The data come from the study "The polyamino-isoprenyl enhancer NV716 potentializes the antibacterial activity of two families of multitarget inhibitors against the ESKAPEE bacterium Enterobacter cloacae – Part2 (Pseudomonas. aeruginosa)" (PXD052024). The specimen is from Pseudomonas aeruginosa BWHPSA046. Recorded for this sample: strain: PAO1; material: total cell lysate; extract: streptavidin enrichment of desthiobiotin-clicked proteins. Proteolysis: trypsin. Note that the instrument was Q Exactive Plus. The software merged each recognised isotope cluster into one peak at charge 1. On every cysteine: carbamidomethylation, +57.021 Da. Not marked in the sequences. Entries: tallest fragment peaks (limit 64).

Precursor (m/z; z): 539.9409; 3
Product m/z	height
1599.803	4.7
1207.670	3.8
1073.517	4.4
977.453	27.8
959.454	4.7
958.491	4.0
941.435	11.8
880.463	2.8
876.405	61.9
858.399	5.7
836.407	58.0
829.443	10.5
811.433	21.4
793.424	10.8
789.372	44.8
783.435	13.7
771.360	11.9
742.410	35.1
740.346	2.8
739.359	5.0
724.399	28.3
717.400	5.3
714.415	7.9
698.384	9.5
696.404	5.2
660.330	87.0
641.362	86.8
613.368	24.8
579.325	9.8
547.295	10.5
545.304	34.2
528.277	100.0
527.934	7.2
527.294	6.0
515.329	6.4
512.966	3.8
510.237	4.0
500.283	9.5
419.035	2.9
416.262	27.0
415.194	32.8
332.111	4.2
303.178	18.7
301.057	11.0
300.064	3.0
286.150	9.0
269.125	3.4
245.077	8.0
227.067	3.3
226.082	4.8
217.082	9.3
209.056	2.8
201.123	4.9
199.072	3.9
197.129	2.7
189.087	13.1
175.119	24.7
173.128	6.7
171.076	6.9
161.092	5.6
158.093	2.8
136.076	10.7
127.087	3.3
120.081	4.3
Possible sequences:
  REELLTSEDELQR [99%]
Mods: none | Calculated monoisotopic mass: 1616.8006 Da | Bond coverage: 11 of 12 | Species: Pseudomonas aeruginosa | Residues the ladder does not order: R1-E2
Peak identities:
y_1+ 175.119
y_2+ 303.178
y_3+ 416.262
y_4+ 545.304
y_5+ 660.330
y_6+ 789.372
y_7+ 876.405
y_8+ 977.453
b_2+ 286.150
b_3+ 415.194
b_4+ 528.277
b_5+ 641.362
b_6+ 742.410
b_7+ 829.443
b_8+ 958.491
b_9+ 1073.517
y_1-NH3+ 158.093
y_4-H2O+ 527.294
y_6-H2O+ 771.360
y_7-H2O+ 858.399
b_2-NH3+ 269.125
b_6-H2O+ 724.399
b_7-H2O+ 811.433
a_4+ 500.283
a_5+ 613.368
a_6+ 714.415
internal TS-CO 161.092
internal TS-H2O 171.076
internal TS 189.087
internal SE-H2O 199.072
internal SE 217.082
internal ED-H2O 227.067
internal ED 245.077
internal SED 332.111